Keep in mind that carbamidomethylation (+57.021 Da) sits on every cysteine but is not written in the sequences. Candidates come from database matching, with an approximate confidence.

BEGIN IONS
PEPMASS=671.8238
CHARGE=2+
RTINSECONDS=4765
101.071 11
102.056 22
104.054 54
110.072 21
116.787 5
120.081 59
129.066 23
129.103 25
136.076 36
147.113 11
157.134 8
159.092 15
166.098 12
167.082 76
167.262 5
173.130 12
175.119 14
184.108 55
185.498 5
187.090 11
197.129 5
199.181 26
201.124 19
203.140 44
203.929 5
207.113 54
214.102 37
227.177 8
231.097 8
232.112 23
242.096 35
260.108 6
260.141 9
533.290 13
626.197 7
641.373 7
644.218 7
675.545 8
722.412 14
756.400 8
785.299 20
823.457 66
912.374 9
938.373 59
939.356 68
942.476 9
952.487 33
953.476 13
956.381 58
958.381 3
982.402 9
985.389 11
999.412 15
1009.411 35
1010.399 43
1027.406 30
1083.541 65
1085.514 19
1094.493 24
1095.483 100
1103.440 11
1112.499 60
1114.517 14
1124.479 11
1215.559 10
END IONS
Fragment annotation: y2 = 203.140; y7 = 722.412; y8 = 823.457; y9 = 952.487; y10 = 1083.541; b2 = 260.108; b8 = 956.381; b9 = 1027.406; b2-H2O = 242.096; b8-H2O = 938.373; b8-NH3 = 939.356; b9-H2O = 1009.411; b9-NH3 = 1010.399; a1 = 101.071; a2 = 232.112; Imm-E = 102.056; Imm-M = 104.054
Sequences that fit:
#1 QMMETALEAIIA plus a sodium ion in place of a proton (+21.982 Da), site not determined [0.90]
Measured neutral mass: 1341.633 Da

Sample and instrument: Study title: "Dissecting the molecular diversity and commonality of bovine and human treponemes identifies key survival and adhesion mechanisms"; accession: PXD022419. Sample details: material: cell pellet. Proteolysis was carried out with trypsin. The peptides were measured on Q Exactive.